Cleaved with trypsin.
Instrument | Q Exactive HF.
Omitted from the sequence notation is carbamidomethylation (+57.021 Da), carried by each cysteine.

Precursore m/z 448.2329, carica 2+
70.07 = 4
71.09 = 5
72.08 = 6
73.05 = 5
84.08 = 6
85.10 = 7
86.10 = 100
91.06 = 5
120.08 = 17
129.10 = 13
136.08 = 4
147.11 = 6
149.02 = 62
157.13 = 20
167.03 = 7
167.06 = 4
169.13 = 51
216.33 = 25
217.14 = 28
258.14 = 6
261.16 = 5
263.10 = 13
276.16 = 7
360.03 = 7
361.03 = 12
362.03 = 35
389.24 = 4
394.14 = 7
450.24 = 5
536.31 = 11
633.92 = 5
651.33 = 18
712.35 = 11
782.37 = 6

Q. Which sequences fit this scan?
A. LMDFLEK
Posterior probability: 0.99

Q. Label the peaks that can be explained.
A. 147.11: y1, 276.16: y2, 389.24: y3, 536.31: y4, 651.33: y5, 782.37: y6, 129.10: y1-18, 258.14: y2-18, 217.14: a2, 394.14: int MDF, 84.08: imm K-17, 86.10: imm L/I, 120.08: imm F

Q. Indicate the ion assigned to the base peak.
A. The signal at m/z 86.10 corresponds to imm L/I, namely the immonium ion of leucine or isoleucine.

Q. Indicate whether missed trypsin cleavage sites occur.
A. No.

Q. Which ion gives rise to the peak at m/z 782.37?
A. m/z 782.37 represents y6, namely the last 6 residues (MDFLEK), charge 1+.

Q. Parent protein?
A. CRISPR-associated endonuclease Cas9 (cas9, Q8DTE3), residues 563 to 569.